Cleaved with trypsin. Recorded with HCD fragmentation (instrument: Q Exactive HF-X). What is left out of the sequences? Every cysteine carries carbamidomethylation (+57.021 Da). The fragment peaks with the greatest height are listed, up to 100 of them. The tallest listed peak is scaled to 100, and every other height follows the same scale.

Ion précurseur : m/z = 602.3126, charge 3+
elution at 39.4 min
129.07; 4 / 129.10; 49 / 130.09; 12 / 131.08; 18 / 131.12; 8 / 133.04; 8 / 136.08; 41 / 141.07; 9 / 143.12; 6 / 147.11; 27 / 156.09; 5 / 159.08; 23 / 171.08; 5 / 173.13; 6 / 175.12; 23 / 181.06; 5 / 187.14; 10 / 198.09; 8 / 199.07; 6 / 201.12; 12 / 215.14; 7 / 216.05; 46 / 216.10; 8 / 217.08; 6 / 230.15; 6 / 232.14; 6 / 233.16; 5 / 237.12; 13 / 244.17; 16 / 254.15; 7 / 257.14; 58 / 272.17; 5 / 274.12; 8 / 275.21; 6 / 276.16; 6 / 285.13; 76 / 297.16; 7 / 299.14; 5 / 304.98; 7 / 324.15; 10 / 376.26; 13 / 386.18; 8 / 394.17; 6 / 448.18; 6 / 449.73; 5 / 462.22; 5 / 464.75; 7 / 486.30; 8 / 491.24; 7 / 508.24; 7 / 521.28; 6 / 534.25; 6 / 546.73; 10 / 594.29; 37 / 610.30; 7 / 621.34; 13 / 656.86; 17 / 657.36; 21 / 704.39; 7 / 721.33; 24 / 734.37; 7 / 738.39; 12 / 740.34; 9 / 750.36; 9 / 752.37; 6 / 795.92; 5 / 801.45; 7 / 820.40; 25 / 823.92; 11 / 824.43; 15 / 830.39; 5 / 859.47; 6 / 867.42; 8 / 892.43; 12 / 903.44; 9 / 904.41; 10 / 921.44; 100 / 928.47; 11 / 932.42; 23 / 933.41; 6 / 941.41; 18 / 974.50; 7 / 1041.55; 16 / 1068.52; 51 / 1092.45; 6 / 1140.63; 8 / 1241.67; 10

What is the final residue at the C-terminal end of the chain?
K, that is, lysine.

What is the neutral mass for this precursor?
The value is 1803.916 Da, the product of (m/z − 1.00728) and 3.

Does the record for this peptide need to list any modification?
No, there is none to report.

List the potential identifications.
ASGNYATVISHNVDTKK
Conf.: very high, 99%

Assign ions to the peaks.
y(1)-H2O	129.10
y(1)-NH3	130.09
a(2)	131.08
Y immonium	136.08
b(2)-H2O	141.07
y(1)	147.11
b(2)	159.08
b(3)-H2O	198.09
b(3)	216.10
y(2)	275.21
y(3)	376.26
y(8)++	464.75
y(9)++	521.28
y(11)++	621.34
y(12)++	656.86
y(12)++ isotope	657.36
y(6)	704.39
y(13)++	738.39
y(15)++	823.92
y(7)-NH3	824.43
y(8)	928.47
y(9)	1041.55
y(10)	1140.63
y(11)	1241.67

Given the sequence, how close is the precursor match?
The theoretical m/z is 602.3111, which gives an error of +2.5 ppm.

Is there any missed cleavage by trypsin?
1 (after K16).

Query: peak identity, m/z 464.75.
The annotation at m/z 464.75 is y(8)++, which stands for the last 8 residues (SHNVDTKK), charge 2+.